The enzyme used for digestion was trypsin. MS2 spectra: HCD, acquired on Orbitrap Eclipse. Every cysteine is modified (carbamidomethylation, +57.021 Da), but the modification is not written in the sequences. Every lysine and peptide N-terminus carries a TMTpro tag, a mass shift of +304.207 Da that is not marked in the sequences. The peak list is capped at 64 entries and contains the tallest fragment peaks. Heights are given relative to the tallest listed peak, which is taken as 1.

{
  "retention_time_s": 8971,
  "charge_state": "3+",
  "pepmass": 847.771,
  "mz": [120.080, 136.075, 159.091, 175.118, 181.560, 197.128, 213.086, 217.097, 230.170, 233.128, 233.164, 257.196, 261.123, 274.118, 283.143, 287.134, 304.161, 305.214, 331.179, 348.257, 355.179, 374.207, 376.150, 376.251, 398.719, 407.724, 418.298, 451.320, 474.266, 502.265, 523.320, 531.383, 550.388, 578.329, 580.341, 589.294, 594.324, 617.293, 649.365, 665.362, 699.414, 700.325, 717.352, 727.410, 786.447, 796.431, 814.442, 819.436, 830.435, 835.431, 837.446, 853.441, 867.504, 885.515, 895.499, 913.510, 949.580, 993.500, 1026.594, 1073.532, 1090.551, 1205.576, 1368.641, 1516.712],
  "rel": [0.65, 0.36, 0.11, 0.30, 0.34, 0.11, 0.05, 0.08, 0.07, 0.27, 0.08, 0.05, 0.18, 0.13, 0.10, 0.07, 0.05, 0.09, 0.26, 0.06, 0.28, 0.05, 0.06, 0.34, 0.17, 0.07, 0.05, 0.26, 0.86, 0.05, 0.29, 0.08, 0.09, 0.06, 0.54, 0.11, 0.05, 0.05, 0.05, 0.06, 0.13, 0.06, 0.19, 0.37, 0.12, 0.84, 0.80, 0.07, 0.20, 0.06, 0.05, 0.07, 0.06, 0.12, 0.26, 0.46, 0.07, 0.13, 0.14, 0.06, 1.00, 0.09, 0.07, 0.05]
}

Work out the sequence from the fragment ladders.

A precursor at m/z 847.771 with charge 3+ means a neutral mass of 2540.291 Da.

y ions, from the C-terminus, starting at water plus a proton (19.018):
y1 175.118: +156.100 = R
y2 304.161: +129.043 = E
y4 474.266: +170.105 = a mass that would fit A + V, or G + L/I
y5 589.294: +115.028 = D
y6 717.352: +128.058 = Q
y7 830.435: +113.083 = L/I
y8 993.500: +163.065 = Y
y9 1090.551: +97.051 = P
y10 1205.576: +115.025 = D
y11 1368.641: +163.065 = Y
Delta (MH+ - last y): 1172.66 = a gap, not read here

The b series is read from the N-terminus and starts from a proton (1.007):
b1 376.251: +375.244 = A with the terminal +304.21
b2 523.320: +147.069 = F
b3 580.341: +57.021 = G
b4 727.410: +147.069 = F
b5 814.442: +87.032 = S
b6 913.510: +99.068 = V
b7 1026.594: +113.084 = L/I

Between the cleavages of b 1026.594 and y 1368.641, by the precursor mass: 147.07 = F

From these steps alone: AFGFSVLFYDPYLQD{170.105}ER. Read L as L or I.

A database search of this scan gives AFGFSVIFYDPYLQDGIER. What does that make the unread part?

170.105 = GI (calculated 170.106)
Total: 2540.291 Da calculated, 2540.291 Da from the precursor.

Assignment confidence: near certain
Identified fragments: 120.080 (Imm-F); 136.075 (Imm-Y); 175.118 (y1); 213.086 (int. DP); 233.128 (int. PY-28); 261.123 (int. PY); 287.134 (y2-17); 304.161 (y2); 305.214 (intact tag); 348.257 (a1); 374.207 (int. PYL); 376.150 (int. YDP); 376.251 (b1); 474.266 (y4); 502.265 (int. PYLQ); 523.320 (b2); 580.341 (b3); 589.294 (y5); 617.293 (int. PYLQD); 699.414 (a4); 700.325 (y6-17); 717.352 (y6); 727.410 (b4); 786.447 (a5); 796.431 (b5-18); 814.442 (b5); 830.435 (y7); 885.515 (a6); 895.499 (b6-18); 913.510 (b6); 993.500 (y8); 1026.594 (b7); 1073.532 (y9-17); 1090.551 (y9); 1205.576 (y10); 1368.641 (y11)